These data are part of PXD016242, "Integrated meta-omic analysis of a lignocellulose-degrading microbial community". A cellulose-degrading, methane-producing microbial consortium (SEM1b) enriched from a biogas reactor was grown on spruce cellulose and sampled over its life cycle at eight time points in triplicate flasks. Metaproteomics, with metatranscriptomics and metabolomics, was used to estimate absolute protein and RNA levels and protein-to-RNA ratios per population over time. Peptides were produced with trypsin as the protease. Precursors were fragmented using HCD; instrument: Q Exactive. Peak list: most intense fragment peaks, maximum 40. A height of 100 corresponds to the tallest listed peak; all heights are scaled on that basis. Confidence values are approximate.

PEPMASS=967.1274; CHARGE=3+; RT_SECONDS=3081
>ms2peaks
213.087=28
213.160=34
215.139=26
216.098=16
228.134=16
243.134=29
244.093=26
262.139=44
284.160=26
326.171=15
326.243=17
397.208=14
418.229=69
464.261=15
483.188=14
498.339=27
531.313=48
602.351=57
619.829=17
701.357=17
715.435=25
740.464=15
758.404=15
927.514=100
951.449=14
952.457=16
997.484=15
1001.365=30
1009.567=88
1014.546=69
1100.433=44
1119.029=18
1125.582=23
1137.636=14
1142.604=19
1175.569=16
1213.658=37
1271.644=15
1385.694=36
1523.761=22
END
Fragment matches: 262.139 -> y2+; 418.229 -> y4+; 531.313 -> y5+; 602.351 -> y6+; 715.435 -> y7+; 927.514 -> y9+; 464.261 -> y9++; 1014.546 -> y10+; 1142.604 -> y11+; 1271.644 -> y12+; 1385.694 -> y13+; 483.188 -> b4+; 1001.365 -> b9+; 1100.433 -> b10+; 1125.582 -> y11-NH3+; 213.087 -> internal-PD; 213.160 -> internal-VL; 215.139 -> internal-LT; 216.098 -> internal-QS; 228.134 -> internal-IN; 244.093 -> internal-NE; 326.171 -> internal-PDI; 397.208 -> internal-PDIA
ID: YGFDADTC(cam)AVLTSINEQSPDIALGVN(deam)K
Estimated confidence: near certain, 99%
Modifications: carbamidomethylation on C8 and deamidation on N26 | Chemical formula: C125H195N31O46S | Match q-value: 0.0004 | From protein: S-adenosylmethionine synthase (metK, A0A1H2QWW9) | Organism: Tepidimicrobium xylanilyticum | Residues the ladder does not order: Y1-D4, A5-A9, L11-I14, P19-D20, G24-V25, N26-K27